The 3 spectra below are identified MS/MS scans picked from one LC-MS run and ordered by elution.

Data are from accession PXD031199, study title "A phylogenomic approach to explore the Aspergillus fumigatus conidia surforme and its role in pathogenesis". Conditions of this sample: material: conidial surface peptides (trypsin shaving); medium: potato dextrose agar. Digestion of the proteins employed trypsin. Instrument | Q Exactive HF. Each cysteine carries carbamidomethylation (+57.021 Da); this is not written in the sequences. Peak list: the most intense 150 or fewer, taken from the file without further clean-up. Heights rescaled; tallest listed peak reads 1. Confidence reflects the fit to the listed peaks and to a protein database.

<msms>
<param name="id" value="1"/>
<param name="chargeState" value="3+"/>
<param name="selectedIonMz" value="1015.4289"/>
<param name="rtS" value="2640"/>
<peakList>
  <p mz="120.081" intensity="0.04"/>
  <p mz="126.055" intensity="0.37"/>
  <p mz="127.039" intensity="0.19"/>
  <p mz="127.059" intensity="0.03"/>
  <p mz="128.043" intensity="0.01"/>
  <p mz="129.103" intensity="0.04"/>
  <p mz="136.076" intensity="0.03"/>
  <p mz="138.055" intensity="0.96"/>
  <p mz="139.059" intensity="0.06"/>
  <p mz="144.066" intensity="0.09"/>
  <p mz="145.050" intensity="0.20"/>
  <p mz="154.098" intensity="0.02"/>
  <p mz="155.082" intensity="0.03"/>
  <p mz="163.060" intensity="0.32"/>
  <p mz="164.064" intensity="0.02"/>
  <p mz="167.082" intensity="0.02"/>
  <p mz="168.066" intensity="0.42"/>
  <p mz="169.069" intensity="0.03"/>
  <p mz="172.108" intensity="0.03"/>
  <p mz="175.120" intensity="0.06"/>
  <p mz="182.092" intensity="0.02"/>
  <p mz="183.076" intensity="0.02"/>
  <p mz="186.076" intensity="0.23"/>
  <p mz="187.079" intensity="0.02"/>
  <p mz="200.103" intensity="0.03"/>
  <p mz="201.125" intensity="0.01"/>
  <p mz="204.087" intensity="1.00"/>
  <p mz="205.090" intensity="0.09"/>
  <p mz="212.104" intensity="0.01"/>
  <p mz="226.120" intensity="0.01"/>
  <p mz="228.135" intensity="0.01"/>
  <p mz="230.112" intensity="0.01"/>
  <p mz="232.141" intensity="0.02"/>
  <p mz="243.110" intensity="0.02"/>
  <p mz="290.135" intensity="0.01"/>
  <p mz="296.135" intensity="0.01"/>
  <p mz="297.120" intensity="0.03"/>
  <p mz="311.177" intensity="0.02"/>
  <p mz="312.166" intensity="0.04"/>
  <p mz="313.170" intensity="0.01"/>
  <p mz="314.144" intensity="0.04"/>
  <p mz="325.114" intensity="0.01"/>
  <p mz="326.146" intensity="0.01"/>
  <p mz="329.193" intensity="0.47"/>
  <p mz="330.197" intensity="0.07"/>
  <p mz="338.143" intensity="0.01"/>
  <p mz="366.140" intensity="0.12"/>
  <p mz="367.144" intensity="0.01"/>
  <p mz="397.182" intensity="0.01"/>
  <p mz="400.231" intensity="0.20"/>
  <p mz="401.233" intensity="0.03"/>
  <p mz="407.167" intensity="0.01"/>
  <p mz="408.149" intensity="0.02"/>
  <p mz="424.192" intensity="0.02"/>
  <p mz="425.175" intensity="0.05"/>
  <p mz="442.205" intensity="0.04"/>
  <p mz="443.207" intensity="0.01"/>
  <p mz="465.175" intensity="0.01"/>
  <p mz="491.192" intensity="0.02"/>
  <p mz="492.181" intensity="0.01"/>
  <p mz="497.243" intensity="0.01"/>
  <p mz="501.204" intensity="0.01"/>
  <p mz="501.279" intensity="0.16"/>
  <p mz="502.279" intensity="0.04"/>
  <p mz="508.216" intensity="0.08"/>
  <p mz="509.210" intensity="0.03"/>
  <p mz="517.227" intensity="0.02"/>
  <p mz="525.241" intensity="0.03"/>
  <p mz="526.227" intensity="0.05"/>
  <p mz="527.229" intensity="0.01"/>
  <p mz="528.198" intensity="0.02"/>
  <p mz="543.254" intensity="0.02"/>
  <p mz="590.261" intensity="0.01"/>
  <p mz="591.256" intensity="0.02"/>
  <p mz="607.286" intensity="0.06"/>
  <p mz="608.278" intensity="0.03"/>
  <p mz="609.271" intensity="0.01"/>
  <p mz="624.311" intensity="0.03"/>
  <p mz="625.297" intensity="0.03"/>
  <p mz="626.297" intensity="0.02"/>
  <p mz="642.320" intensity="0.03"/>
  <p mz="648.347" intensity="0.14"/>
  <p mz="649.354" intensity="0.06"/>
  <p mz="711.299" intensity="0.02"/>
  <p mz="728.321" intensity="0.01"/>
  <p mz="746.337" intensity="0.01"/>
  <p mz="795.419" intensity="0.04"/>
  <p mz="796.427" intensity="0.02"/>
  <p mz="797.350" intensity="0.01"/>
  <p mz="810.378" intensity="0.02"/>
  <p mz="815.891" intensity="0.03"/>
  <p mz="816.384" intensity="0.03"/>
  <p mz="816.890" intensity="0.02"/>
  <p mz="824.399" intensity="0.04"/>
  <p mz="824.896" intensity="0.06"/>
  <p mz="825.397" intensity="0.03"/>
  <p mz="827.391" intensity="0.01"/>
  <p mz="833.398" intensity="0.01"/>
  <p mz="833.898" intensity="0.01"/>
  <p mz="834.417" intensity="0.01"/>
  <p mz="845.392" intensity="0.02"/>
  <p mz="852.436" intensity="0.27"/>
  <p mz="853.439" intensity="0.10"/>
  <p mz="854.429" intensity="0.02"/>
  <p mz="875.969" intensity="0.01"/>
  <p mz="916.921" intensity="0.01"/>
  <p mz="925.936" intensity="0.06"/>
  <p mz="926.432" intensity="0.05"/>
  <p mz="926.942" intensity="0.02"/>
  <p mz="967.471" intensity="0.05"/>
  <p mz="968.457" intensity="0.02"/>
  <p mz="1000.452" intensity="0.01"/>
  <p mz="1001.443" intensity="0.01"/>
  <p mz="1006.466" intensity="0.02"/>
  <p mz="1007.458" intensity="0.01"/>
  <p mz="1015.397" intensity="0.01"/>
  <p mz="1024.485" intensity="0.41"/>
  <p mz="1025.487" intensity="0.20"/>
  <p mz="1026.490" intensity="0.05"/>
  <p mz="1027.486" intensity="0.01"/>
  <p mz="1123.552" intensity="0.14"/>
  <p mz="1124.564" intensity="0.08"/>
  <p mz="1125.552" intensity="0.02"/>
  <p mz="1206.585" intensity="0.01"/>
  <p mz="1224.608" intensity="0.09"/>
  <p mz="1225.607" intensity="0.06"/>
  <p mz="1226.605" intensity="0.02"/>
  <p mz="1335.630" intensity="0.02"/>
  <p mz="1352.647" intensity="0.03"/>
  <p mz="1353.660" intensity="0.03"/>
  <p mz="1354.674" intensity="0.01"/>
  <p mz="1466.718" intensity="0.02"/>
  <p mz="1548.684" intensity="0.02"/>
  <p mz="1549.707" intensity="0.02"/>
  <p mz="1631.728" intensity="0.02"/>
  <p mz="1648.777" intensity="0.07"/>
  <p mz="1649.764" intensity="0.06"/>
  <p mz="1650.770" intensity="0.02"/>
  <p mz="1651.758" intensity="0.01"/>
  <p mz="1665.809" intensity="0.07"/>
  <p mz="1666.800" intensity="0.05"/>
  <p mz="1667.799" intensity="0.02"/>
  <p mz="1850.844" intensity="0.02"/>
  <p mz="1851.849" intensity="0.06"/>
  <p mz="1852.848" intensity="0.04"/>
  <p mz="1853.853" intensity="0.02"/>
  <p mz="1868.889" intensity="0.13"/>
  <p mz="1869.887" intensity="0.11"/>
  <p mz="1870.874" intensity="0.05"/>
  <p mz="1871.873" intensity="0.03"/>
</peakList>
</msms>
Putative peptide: QAN[Glycan:HexNAc2Hex6]QTVGDGFFTAPGR (90%)
Calculated mass: 3043.2664 Da; Precursor mass error: -0.5 ppm; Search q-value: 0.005; Observed mass: 3043.265 Da; Order not fixed by the main ion series: Q1-A2
Peaks accounted for:
120.081 imm(F)
138.055 HexNAc fragment oxonium
139.059 HexNAc fragment oxonium M+1
144.066 HexNAc fragment oxonium
155.082 int. PG
168.066 HexNAc-2H2O oxonium
169.069 HexNAc-2H2O oxonium M+1
172.108 a2+
175.120 y1+
182.092 b2-H2O+
183.076 b2-NH3+
186.076 HexNAc-H2O oxonium
187.079 HexNAc-H2O oxonium M+1
200.103 b2+
201.125 int. TV
204.087 HexNAc oxonium
205.090 HexNAc oxonium M+1
212.104 int. QT-H2O
226.120 int. APG
230.112 int. QT
232.141 y2+
243.110 int. NQ
296.135 b3-H2O+
297.120 b3-NH3+
312.166 y3-NH3+
313.170 y3-NH3+ M+1
314.144 b3+
329.193 y3+
330.197 y3+ M+1
366.140 HexHexNAc oxonium
367.144 HexHexNAc oxonium M+1
400.231 y4+
401.233 y4+ M+1
424.192 b4-H2O+
425.175 b4-NH3+
442.205 b4+
443.207 b4+ M+1
501.279 y5+
502.279 y5+ M+1
525.241 b5-H2O+
526.227 b5-NH3+
527.229 b5-NH3+ M+1
528.198 Hex2HexNAc oxonium
543.254 b5+
624.311 b6-H2O+
625.297 b6-NH3+
626.297 b6-NH3+ M+1
642.320 b6+
648.347 y6+
649.354 y6+ M+1
795.419 y7+
796.427 y7+ M+1
797.350 b8-NH3+
852.436 y8+
853.439 y8+ M+1
967.471 y9+
1000.452 b10-H2O+
1001.443 b10-NH3+
1006.466 y10-H2O+
1024.485 y10+
1025.487 y10+ M+1
1026.490 y10+ M+2
1027.486 y10+ M+3
1123.552 y11+
1124.564 y11+ M+1
1206.585 y12-H2O+
1224.608 y12+
1225.607 y12+ M+1
1226.605 y12+ M+2
1335.630 y13-NH3+
1352.647 y13+
1353.660 y13+ M+1
1354.674 y13+ M+2
1466.718 y14+
1665.809 Y0+
1666.800 Y0+ M+1
1667.799 Y0+ M+2
1868.889 Y1+
1869.887 Y1+ M+1

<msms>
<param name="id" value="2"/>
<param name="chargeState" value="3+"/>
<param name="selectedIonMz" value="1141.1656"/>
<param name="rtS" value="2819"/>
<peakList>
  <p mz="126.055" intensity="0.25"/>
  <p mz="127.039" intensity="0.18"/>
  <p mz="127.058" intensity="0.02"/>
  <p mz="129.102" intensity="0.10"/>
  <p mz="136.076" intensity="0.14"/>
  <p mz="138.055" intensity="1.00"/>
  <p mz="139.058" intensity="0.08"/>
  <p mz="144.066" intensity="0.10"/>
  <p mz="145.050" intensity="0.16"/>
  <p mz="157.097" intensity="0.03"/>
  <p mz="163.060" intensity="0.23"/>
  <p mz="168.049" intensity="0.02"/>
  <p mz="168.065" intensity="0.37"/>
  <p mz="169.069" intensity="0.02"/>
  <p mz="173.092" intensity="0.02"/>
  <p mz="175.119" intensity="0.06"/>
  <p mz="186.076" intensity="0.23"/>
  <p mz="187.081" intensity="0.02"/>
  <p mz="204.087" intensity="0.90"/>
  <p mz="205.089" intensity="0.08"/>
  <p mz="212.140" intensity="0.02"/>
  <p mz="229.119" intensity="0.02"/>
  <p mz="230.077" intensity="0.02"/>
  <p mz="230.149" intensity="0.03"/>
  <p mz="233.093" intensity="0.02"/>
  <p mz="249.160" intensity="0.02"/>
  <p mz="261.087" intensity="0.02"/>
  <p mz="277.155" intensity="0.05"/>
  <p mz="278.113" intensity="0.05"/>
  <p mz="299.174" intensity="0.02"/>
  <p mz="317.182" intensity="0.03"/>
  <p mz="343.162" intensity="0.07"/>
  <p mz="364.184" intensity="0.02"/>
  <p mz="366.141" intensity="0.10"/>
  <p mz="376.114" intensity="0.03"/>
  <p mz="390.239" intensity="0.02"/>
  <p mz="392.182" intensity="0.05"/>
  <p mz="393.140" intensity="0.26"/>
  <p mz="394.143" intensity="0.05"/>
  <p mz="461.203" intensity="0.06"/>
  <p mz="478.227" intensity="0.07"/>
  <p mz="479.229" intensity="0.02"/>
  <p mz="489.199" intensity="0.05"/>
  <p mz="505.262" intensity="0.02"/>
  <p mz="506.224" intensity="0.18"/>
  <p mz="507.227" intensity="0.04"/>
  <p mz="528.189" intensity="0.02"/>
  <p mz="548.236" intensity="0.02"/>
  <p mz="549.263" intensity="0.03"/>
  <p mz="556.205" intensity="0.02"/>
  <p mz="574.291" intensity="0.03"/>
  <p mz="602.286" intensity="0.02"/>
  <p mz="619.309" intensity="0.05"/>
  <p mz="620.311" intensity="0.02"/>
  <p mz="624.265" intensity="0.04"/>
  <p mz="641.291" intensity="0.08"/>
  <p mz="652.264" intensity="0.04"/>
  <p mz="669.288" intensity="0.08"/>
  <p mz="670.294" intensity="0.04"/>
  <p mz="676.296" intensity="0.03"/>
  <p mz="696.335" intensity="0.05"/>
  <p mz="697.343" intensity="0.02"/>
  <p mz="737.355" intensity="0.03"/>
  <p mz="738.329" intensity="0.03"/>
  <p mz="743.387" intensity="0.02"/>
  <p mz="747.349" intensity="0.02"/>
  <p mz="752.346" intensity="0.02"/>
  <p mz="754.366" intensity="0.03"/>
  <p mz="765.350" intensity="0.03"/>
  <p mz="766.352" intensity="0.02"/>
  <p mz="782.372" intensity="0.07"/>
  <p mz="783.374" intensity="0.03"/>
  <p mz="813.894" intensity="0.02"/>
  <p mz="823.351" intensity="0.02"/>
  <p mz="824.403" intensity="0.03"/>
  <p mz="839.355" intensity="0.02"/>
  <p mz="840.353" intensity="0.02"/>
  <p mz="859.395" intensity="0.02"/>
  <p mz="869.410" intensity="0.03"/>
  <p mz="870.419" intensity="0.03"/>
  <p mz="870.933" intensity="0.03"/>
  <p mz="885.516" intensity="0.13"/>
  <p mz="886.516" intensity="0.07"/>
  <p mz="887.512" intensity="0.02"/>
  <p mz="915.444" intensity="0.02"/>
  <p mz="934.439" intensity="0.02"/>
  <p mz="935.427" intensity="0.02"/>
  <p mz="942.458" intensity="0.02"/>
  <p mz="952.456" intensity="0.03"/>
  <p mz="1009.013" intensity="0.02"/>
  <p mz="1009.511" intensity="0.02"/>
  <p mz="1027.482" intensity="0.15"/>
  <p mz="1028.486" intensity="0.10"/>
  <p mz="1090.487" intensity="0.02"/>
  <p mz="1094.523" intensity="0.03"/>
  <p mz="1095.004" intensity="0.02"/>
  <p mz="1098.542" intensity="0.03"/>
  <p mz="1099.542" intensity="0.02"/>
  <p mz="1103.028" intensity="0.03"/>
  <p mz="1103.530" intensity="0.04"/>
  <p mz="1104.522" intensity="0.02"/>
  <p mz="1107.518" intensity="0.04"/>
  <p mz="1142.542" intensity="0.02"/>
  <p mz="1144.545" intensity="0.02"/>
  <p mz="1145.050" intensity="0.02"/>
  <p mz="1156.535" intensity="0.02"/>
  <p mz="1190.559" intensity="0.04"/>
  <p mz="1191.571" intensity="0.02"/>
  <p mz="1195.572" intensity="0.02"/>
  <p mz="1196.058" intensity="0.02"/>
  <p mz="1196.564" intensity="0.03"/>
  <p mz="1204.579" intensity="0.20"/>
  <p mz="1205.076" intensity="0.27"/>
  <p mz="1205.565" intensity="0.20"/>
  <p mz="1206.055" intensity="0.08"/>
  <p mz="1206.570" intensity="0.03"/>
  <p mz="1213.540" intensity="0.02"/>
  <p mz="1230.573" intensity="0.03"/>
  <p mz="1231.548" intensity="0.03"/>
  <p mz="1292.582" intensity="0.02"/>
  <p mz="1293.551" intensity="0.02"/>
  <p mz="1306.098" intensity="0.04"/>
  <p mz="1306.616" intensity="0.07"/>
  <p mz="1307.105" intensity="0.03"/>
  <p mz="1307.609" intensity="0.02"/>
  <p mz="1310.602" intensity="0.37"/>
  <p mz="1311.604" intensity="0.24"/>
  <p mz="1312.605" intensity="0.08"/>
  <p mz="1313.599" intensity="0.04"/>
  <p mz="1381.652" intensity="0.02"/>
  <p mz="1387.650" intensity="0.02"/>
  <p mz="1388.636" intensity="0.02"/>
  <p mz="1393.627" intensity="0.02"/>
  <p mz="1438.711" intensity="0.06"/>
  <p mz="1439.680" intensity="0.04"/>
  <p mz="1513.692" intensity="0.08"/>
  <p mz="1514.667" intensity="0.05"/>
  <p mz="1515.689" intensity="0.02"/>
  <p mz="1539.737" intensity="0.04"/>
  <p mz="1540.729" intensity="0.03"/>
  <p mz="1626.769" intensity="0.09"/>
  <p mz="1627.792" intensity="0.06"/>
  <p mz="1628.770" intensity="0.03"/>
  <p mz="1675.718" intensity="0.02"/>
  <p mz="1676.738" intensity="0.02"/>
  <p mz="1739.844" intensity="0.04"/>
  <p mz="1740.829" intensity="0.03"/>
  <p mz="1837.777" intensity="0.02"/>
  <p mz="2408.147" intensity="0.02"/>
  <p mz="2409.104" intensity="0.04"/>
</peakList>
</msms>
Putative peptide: YNDLYLSTKPGEPAYFGN[Glycan:HexNAc2Hex5]R (90%)
Calculated mass: 3420.4767 Da; Precursor mass error: -0.5 ppm; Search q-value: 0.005; Observed mass: 3420.475 Da; Order not fixed by the main ion series: Y1-N2, T8-K9, P10-E12, P13-N18
Peaks accounted for:
136.076 imm(Y)
138.055 HexNAc fragment oxonium
139.058 HexNAc fragment oxonium M+1
144.066 HexNAc fragment oxonium
168.065 HexNAc-2H2O oxonium
169.069 HexNAc-2H2O oxonium M+1
175.119 y1+
186.076 HexNAc-H2O oxonium
187.081 HexNAc-H2O oxonium M+1
204.087 HexNAc oxonium
205.089 HexNAc oxonium M+1
212.140 int. TK-H2O
229.119 int. DL
230.077 int. ND
230.149 int. TK
249.160 int. LY-CO
261.087 b2-NH3+
277.155 int. LY
278.113 b2+
317.182 int. STK
343.162 int. NDL
364.184 int. YLS
366.141 HexHexNAc oxonium
376.114 b3-NH3+
390.239 int. LYL
392.182 int. DLY
393.140 b3+
394.143 b3+ M+1
461.203 int. EPAY
478.227 a4+
479.229 int. PAYF
489.199 b4-NH3+
505.262 int. DLYL
506.224 b4+
507.227 b4+ M+1
528.189 Hex2HexNAc oxonium
641.291 a5+
652.264 b5-NH3+
669.288 b5+
670.294 b5+ M+1
765.350 b6-NH3+
766.352 b6-NH3+ M+1
782.372 b6+
783.374 b6+ M+1
824.403 y7+
869.410 b7+
870.419 b7+ M+1
1090.487 y10-NH3+
1098.542 b9+
1099.542 b9+ M+1
1103.028 Y0++
1103.530 Y0++ M+1
1107.518 y10+
1204.579 Y1++
1205.076 Y1++ M+1
1306.098 Y2++
1381.652 b12+
2408.147 Y1+

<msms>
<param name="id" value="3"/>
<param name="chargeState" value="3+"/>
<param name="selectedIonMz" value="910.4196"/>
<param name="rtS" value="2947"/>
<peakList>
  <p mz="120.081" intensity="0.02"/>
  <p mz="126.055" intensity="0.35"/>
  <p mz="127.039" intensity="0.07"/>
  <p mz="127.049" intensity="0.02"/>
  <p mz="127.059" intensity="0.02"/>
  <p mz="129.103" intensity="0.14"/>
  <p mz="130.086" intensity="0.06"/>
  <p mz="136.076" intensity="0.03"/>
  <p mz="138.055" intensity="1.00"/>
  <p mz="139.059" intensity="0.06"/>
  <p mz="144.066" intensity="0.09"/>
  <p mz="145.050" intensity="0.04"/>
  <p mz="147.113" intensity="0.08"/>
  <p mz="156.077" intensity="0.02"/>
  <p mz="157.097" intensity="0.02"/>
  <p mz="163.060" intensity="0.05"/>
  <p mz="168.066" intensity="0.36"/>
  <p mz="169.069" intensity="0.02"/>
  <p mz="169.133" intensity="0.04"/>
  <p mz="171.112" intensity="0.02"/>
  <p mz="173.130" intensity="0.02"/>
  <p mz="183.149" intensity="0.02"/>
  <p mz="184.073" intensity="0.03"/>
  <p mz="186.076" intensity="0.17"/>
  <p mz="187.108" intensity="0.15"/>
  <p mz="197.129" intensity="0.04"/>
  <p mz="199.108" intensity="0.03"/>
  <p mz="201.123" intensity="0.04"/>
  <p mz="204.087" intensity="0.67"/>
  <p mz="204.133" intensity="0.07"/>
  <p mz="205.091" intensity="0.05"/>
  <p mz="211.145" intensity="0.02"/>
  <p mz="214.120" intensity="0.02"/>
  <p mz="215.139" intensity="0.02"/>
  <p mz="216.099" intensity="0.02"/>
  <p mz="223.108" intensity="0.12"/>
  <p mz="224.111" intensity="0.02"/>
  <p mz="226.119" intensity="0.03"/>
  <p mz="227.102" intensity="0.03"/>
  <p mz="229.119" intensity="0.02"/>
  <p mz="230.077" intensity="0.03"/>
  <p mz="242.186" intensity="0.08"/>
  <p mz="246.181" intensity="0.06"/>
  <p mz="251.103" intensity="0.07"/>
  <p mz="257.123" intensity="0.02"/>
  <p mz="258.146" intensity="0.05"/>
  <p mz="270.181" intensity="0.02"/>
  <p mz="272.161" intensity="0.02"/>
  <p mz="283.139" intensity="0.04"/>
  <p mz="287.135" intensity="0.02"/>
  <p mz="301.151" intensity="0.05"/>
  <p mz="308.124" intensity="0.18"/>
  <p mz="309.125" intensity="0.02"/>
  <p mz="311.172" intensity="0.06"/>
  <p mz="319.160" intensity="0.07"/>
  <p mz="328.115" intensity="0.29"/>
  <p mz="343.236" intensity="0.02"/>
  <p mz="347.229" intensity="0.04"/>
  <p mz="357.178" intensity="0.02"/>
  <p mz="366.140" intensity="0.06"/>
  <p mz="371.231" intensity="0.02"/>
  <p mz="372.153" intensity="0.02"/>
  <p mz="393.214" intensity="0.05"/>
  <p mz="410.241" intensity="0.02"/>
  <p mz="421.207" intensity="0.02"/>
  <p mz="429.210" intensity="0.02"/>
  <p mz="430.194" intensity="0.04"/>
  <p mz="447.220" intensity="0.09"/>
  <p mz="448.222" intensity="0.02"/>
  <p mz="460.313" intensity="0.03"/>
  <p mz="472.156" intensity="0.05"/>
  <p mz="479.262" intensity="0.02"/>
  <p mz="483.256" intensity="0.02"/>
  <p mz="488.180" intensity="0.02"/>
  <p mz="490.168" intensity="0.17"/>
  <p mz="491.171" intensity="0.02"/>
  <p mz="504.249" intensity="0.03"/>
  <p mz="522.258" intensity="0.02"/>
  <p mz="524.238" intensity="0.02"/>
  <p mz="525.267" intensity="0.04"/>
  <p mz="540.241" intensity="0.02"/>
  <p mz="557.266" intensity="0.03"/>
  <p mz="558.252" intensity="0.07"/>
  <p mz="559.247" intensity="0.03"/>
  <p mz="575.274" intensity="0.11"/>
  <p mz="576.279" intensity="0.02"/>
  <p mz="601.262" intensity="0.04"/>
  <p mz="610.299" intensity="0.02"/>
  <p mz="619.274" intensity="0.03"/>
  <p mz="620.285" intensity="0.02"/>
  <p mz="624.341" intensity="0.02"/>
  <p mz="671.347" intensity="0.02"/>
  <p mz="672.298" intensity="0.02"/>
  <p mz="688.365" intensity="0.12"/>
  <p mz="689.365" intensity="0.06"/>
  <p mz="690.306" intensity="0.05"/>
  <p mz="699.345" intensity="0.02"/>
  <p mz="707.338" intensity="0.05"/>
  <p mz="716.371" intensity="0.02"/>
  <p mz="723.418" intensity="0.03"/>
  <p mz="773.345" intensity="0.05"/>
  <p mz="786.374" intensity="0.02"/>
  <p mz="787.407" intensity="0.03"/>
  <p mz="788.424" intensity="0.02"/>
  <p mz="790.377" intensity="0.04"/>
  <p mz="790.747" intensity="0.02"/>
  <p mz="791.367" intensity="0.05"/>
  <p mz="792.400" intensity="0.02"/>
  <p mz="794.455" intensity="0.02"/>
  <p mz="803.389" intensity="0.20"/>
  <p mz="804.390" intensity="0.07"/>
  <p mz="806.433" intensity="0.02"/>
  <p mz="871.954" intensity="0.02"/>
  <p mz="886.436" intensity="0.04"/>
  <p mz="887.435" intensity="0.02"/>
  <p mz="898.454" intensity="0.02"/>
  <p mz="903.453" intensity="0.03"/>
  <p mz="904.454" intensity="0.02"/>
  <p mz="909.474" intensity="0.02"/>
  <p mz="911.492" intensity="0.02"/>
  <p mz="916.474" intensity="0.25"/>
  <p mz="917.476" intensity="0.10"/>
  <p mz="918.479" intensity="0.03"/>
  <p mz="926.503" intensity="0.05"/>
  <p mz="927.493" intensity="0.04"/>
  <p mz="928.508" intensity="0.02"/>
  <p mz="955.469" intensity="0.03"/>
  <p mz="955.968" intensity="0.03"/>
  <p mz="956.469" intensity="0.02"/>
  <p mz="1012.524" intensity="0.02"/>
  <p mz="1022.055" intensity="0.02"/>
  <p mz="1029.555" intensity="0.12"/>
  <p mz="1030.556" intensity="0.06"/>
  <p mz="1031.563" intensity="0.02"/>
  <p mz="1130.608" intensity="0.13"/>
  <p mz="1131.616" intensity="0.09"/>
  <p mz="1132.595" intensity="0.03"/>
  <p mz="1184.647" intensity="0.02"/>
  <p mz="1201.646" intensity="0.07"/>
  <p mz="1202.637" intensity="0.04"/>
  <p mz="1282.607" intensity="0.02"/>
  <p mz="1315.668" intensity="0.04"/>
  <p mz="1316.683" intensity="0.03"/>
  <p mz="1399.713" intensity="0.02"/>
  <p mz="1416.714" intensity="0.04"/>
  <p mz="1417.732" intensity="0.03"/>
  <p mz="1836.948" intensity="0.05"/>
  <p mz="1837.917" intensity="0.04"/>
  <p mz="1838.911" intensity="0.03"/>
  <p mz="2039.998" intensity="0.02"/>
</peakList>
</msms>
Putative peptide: SYGLTN[Glycan:HexNAc2Hex3]ATIIDIQQDGK (90%)
Calculated mass: 2728.2437 Da; Precursor mass error: -2.5 ppm; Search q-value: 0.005; Source protein: Aspergillopepsin, putaitve (AFUA_7G01200, Q4WAG2); Observed mass: 2728.237 Da; Order not fixed by the main ion series: S1-Y2
Peaks accounted for:
129.103 y1-H2O+
130.086 y1-NH3+
136.076 imm(Y)
138.055 HexNAc fragment oxonium
139.059 HexNAc fragment oxonium M+1
144.066 HexNAc fragment oxonium
147.113 y1+
168.066 HexNAc-2H2O oxonium
169.069 HexNAc-2H2O oxonium M+1
171.112 int. GL
186.076 HexNAc-H2O oxonium
187.108 y2-NH3+
197.129 int. LT-H2O
201.123 int. ID-CO
204.087 HexNAc oxonium
204.133 y2+
205.091 HexNAc oxonium M+1
215.139 int. LT
216.099 int. TN
223.108 a2+
224.111 a2+ M+1
229.119 int. ID
251.103 b2+
257.123 int. QQ
272.161 int. GLT
287.135 int. TNA
301.151 y3-H2O+
308.124 b3+
309.125 b3+ M+1
319.160 y3+
357.178 int. DIQ
366.140 HexHexNAc oxonium
372.153 int. QQD
393.214 a4+
421.207 b4+
429.210 y4-H2O+
430.194 y4-NH3+
447.220 y4+
448.222 y4+ M+1
504.249 b5-H2O+
522.258 b5+
557.266 y5-H2O+
558.252 y5-NH3+
575.274 y5+
576.279 y5+ M+1
619.274 b6-NH3+
688.365 y6+
689.365 y6+ M+1
690.306 b7-NH3+
707.338 b7+
786.374 y7-NH3+
790.377 b8-H2O+
791.367 b8-NH3+
803.389 y7+
804.390 y7+ M+1
898.454 y8-H2O+
903.453 b9-H2O+
904.454 b9-H2O+ M+1
916.474 y8+
917.476 y8+ M+1
918.479 y8+ M+2
1012.524 y9-NH3+
1029.555 y9+
1030.556 y9+ M+1
1031.563 y9+ M+2
1130.608 y10+
1131.616 y10+ M+1
1201.646 y11+
1315.668 y12+
1316.683 y12+ M+1
1416.714 y13+
1836.948 Y0+
2039.998 Y1+